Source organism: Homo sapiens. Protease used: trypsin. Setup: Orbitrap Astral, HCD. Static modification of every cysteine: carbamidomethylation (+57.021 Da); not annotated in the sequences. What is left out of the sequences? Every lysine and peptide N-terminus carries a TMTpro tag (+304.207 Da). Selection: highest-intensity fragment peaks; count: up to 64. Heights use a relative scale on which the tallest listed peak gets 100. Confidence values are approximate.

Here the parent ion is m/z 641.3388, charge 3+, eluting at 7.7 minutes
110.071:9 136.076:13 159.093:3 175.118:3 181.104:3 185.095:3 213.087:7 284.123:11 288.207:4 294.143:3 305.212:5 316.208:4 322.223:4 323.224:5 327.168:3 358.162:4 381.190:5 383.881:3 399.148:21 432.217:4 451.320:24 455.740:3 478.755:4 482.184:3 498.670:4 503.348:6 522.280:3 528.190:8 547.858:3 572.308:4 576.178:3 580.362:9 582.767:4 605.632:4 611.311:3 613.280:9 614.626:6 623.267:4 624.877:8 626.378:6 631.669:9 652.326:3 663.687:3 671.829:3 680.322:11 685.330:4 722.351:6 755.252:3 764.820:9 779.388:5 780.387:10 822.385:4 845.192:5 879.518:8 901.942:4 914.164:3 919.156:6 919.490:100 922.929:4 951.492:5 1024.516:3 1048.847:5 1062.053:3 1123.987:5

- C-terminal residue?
  Lysine [K].

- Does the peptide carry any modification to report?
  No.

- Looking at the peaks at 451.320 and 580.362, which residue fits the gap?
  Observed 129.042, residue mass 129.043, matched to glutamate (E).

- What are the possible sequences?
  MDEVTYGELEK
Match probability: 0.98

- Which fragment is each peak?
  immonium Y at 136.076, cleaved tag at 305.212, y1 at 451.320, y7++ at 572.308, y2 at 580.362, a3 at 652.326, b3 at 680.322, b4 at 779.388, y5 at 879.518

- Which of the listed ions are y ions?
  y1, y2, y5 and y7.

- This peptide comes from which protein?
  Heterogeneous nuclear ribonucleoprotein U-like protein 2 (HNRNPUL2, Q1KMD3), residues 605 to 615.